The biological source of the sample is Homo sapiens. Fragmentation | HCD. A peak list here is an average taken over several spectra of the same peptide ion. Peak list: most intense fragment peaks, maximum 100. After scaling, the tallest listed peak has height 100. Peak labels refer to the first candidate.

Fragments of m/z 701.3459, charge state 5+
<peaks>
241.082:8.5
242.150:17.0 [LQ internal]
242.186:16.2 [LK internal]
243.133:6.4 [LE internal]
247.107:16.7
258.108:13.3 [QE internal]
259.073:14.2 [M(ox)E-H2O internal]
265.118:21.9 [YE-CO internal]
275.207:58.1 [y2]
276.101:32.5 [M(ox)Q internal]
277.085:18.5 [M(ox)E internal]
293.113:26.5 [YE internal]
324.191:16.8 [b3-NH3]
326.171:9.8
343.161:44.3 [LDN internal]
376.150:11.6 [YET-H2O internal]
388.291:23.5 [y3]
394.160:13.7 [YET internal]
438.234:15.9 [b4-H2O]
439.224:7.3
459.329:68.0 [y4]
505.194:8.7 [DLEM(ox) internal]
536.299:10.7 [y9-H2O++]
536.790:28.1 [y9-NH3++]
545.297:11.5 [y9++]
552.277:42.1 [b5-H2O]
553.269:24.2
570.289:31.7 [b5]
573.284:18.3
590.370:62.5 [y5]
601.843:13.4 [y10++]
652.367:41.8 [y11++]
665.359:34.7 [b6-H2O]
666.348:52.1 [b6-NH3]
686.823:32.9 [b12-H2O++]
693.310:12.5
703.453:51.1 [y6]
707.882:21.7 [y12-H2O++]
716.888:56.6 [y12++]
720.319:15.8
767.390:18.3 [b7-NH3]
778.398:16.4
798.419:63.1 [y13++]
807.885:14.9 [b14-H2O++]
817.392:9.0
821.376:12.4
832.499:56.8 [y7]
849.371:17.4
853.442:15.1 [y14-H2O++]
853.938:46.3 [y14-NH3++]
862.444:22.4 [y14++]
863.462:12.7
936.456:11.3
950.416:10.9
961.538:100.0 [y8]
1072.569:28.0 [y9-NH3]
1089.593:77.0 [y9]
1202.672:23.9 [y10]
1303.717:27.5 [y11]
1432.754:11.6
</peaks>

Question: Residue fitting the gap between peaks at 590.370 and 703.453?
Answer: Subtraction gives 113.083, which matches the residue mass of leucine or isoleucine (L/I) (113.084).

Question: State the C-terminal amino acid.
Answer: K, lysine.

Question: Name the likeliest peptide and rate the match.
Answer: QVLDNLTM(ox)EKSDLEM(ox)QYETLQEELMALKK (confidence 99%)